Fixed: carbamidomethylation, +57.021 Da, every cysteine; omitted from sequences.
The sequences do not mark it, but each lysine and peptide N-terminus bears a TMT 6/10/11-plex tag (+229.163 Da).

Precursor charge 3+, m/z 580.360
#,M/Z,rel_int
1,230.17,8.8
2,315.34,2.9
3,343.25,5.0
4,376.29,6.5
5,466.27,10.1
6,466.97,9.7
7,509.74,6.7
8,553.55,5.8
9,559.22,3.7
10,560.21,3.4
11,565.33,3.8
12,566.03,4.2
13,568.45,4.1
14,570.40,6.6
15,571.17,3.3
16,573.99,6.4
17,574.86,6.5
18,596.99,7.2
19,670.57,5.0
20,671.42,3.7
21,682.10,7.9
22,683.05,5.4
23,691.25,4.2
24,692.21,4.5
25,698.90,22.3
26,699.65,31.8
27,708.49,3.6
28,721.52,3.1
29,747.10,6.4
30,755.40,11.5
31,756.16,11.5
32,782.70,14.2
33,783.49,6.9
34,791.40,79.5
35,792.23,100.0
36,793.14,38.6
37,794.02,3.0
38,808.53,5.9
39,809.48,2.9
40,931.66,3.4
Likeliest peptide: LGFSSSPTKK (almost certain, 99%)
Chemical formula: C71[13C]12H138N15[15N]3O21
Calculated monoisotopic mass: 1738.0598 Da
Share of listed intensity explained: 18%
Backbone bonds with an ion: 7 of 9
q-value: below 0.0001
Source protein: Protein AHNAK2 (AHNAK2, Q8IVF2)
Location: 5702-5711
Taxon: Homo sapiens
Interpreted peaks: 376.29 -> y1, 931.66 -> y4, 509.74 -> y5^2, 553.55 -> y6^2, 596.99 -> y7^2, 670.57 -> y8^2, 698.90 -> y9^2, 343.25 -> b1, 721.52 -> b5, 808.53 -> b6, 315.34 -> a1, 466.27 -> y4^2 or y9^3, 809.48 -> b6 13C

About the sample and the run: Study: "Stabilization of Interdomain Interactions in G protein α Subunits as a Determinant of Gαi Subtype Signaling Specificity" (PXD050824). Derived from Homo sapiens. Proximity-labeling proteomics compared the interaction partners of the closely related G protein subunits Gαi1 and Gαi2 to explain why Gαi1 engages targets such as PDZ-RhoGEF more strongly. Labeled proteins were digested on bead, multiplexed with TMT 11-plex and fractionated, so each run mixes all conditions. The protease used was trypsin. Recorded with CID fragmentation (instrument: Orbitrap Fusion). MS2 resolution: low (0.5 m/z tolerance).